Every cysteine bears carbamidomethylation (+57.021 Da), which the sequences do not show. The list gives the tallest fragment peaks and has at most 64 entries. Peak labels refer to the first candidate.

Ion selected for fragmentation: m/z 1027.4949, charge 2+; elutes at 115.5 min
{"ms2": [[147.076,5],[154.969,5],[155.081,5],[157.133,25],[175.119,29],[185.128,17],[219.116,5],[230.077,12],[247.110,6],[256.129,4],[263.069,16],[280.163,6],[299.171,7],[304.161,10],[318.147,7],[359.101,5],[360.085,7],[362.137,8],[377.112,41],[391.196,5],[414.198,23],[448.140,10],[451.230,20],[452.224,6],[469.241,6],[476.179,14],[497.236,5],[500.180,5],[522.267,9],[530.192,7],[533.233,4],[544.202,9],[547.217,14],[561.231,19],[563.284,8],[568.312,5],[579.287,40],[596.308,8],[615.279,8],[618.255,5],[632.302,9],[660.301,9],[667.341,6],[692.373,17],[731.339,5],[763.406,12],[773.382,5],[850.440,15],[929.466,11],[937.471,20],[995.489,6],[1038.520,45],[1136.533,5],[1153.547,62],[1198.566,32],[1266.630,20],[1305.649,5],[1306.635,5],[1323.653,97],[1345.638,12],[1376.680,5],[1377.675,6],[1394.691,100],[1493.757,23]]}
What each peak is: 175.12 is y1 +R, 304.16 is y2 +E, 451.23 is y3 +F, 522.27 is y4 +A, 579.29 is y5 +G, 692.37 is y6 +L, 763.41 is y7 +A, 850.44 is y8 +S, 937.47 is y9 +S, 1038.52 is y10 +T, 1153.55 is y11 +D, 1266.63 is y12 +L, 1323.65 is y13 +G, 1394.69 is y14 +A, 1493.76 is y15 +V, 185.13 is b2 +AI, 299.17 is b3 +N, 414.20 is b4 +D, 561.23 is b5 +M(ox), 660.30 is b6 +V, 731.34 is b7 +A, 1305.65 is y13-H2O, 1306.64 is y13-NH3, 1376.68 is y14-H2O, 1377.68 is y14-NH3, 497.24 is b5-CH4SO, 544.20 is b5-NH3, 667.34 is b7-CH4SO, 157.13 is a2, 632.30 is a6, 219.12 is int(M(ox)V-CO), 230.08 is int(ND), 247.11 is int(M(ox)V), 263.07 is int(DM(ox)), 318.15 is int(M(ox)VA), 362.14 is int(DM(ox)V), 377.11 is int(NDM(ox)), 476.18 is int(NDM(ox)V)
Candidates, best first:
#1 AINDM(ox)VAGLDTSSALGAFER - confident
Mods: oxidation on M5; Share of listed intensity explained: 80%; Bond coverage: 18 of 19; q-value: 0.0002; Species: Chlorella vulgaris; Order taken from the database: A1-I2

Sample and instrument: The biological source of the sample is Chlorella vulgaris. Conditions of this sample: material: whole cells; treatment: spark discharge; extract: pellet; time: directly processed. The protein sample was treated with trypsin for digestion. The measurements used Q Exactive as the mass spectrometer and HCD for fragmentation.